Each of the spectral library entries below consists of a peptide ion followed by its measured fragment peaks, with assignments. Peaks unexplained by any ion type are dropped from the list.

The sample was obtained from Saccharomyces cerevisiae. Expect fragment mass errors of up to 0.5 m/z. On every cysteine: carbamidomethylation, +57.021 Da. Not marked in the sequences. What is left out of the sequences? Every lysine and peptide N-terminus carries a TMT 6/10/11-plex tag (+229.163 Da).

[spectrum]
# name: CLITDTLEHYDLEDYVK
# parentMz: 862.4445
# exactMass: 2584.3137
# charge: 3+
   Product m/z      Intensity            Ion
--------------------------------------------
       1273.64            216            y_8
       1176.55            242        b_8 13C
       1175.54            319            b_8
       1111.52            221        y_7 13C
       1110.52            316            y_7
        996.69            128        y_6 13C
        995.60            225            y_6
        974.89            754         b_14^2
        917.34            687         b_13^2
        883.54            134        y_5 13C
        882.49            262            y_5
        877.82            187         y_12^2
        852.57            187         b_12^2
        833.37            123        b_5 13C
        832.44            371            b_5
        796.29           1000         b_11^2
        787.15            145     b_11-H2O^2
        754.47            150        y_4 13C
        753.43            402            y_4
        738.78            434         b_10^2
        706.09            377          y_9^2
        657.15            653          b_9^2
        639.42            131        y_3 13C
        638.42            494            y_3
        475.32            205            y_2
        376.22            320            y_1
Conf.: 99%